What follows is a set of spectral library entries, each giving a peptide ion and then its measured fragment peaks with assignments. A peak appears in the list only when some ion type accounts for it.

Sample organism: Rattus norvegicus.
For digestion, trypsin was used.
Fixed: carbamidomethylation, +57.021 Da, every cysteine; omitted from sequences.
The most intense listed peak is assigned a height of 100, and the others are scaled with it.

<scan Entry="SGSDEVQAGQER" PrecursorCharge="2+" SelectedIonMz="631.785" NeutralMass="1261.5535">
<x>102.0553 117.0662 145.0607 158.0923 175.0712 175.1190 185.0557 186.0871 203.0664 214.0821 217.0817 232.0928 245.0765 257.1247 304.1613 314.0981 329.1093 332.1087 347.1195 458.1525 472.2129 476.1628 489.2412 560.2790 670.3246 671.3098 688.3370 787.4055 916.4462 1031.4692</x>
<RelativeIntensity>8 27 45 8 8 39 11 13 21 13 9 15 27 14 10 12 28 21 24 18 8 12 56 95 11 32 100 62 22 11</RelativeIntensity>
<annotation>"imm. E" "a(2)+" "b(2)+" "y(1)-NH3+" "int(SD-CO)" "y(1)+" "int(SD-H2O)" "int(GQ)" "int(SD)" "b(3)-H2O+" "int(DE-CO)" "b(3)+" "int(DE)" "int(QAG)" "y(2)+" "int(SDE-H2O)" "b(4)-H2O+" "int(SDE)" "b(4)+" "b(5)-H2O+" "y(4)-NH3+" "b(5)+" "y(4)+" "y(5)+" "y(6)-H2O+" "y(6)-NH3+" "y(6)+" "y(7)+" "y(8)+" "y(9)+"</annotation>
</scan>
Match probability: 99%

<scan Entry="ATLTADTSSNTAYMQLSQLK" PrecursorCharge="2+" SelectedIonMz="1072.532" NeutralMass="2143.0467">
<x>101.0714 129.1022 130.0864 136.0758 145.0970 147.1127 155.0814 173.0920 187.1441 197.1285 215.1390 216.0978 217.0820 260.1064 260.1965 268.1655 286.1758 288.1188 329.1819 369.2130 371.2286 387.2231 440.2502 475.2874 588.3707 699.4044 716.4285 847.4698 1010.5319 1081.5715 1470.7223</x>
<RelativeIntensity>24 28 18 23 36 25 28 85 39 34 47 36 21 19 28 100 16 39 25 52 19 26 16 81 36 19 25 41 31 23 17</RelativeIntensity>
<annotation>"imm. Q" "y(1)-H2O+" "y(1)-NH3+" "imm. Y" "a(2)+" "y(1)+" "b(2)-H2O+" "b(2)+" "int(TL-CO)" "int(TL-H2O)" "int(TL)" "int(NT)" "int(DT)" "int(MQ)" "y(2)+" "b(3)-H2O+" "b(3)+" "int(TAD)" "int(QLS)" "b(4)-H2O+" "y(3)-NH3+" "b(4)+" "b(5)-H2O+" "y(4)+" "y(5)+" "y(6)-NH3+" "y(6)+" "y(7)+" "y(8)+" "y(9)+" "y(13)+"</annotation>
</scan>
Match probability: 99%